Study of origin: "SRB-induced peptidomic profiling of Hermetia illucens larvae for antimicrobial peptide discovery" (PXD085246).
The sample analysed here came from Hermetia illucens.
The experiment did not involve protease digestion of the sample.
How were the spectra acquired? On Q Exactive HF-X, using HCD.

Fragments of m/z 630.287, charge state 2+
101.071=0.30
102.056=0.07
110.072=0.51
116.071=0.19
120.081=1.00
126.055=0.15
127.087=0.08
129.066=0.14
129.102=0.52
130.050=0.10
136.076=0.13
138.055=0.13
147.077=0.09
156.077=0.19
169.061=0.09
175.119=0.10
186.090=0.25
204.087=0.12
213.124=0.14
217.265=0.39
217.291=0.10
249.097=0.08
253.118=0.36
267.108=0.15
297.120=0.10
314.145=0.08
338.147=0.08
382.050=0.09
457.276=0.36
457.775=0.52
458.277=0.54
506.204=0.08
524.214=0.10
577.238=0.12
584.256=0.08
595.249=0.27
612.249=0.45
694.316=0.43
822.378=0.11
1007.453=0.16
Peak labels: 101.071 (Imm-Q), 102.056 (a1), 110.072 (Imm-H), 120.081 (Imm-F), 249.097 (b2-18), 253.118 (y2), 267.108 (b2), 314.145 (QGQ internal), 338.147 (b3), 506.204 (b5-18), 524.214 (b5), 577.238 (b6-18), 595.249 (b6), 694.316 (b7), 822.378 (b8), 1007.453 (b10)
Assignment: EHAGEAVQGQFS
Assignment confidence: high
Modifications: none
Calculated mass: 1258.5578 Da
Explained intensity: 43%
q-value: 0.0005
Source protein: Uncharacterized protein (HERILL_LOCUS120, A0A7R8U9M4)
Position in protein: 65-76
Species: Hermetia illucens
Stretches of unproven order: E1-H2, G4-E5, G9-Q10, F11-S12